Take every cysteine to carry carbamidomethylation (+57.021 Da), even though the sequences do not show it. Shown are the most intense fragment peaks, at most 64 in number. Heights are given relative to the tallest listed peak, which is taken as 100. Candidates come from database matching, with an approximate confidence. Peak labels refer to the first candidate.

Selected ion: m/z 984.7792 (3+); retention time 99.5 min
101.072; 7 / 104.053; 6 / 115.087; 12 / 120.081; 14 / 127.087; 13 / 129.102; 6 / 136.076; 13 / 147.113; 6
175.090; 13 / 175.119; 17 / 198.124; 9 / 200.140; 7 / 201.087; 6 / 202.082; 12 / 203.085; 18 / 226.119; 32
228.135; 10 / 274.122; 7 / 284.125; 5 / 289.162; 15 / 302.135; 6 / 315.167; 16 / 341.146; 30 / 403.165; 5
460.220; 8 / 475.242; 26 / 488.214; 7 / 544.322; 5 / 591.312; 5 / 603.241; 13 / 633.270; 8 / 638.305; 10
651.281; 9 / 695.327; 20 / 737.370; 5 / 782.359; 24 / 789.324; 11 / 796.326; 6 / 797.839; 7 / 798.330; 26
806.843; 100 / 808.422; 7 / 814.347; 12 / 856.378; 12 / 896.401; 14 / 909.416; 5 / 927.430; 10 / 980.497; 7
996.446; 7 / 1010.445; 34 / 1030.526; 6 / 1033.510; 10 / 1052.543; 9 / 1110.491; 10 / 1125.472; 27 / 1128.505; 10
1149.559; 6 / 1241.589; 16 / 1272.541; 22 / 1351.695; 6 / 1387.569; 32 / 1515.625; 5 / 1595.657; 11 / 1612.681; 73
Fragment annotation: 806.843: y13^2+, 1612.681: y13, 1010.445: y8, 1387.569: y11, 226.119: internal PQ, 341.146: internal PQD, 1125.472: y9, 475.242: y3, 798.330: y13-NH3^2+, 782.359: y6, 1272.541: y10, 695.327: y5, 203.085: b2, 175.119: y1, 315.167: internal LSN, 1241.589: b11, 289.162: y2, 896.401: y7, 120.081: imm F, 136.076: imm Y, 603.241: internal PQDFD, 175.090: a2, 202.082: internal SN, 856.378: y14^2+, 814.347: b7, 1595.657: y13-NH3, 927.430: b8, 1128.505: b10, 1110.491: b10-H2O, 228.135: internal NI, 638.305: y4, 198.124: internal PQ-CO, 651.281: b6, 633.270: b6-H2O, 488.214: internal PQDF, 797.839: y13-H2O^2+, 996.446: b9-H2O, 200.140: internal NI-CO, 101.072: imm Q, 274.122: b3, 201.087: internal AE, 302.135: internal AET, 104.053: imm M, 1515.625: y12, 284.125: internal AET-H2O, 403.165: b4, 909.416: b8-H2O
Matches:
  AMAETFYLSNIVPQDFDNNSGYWNR | 99%
Modified residues: none
Calculated monoisotopic mass: 2951.3185 Da
Precursor error: -0.9 ppm
Taxon: Homo sapiens
Neutral mass: 2951.316 Da

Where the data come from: Organism of origin: Homo sapiens. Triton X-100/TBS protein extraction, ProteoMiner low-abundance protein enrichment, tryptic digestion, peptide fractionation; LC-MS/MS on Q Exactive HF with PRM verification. The sample: material: bladder tissue; method: LC-MS/MS, Q Exactive HF. Protein cleavage by trypsin. The peptide ions were fragmented by HCD.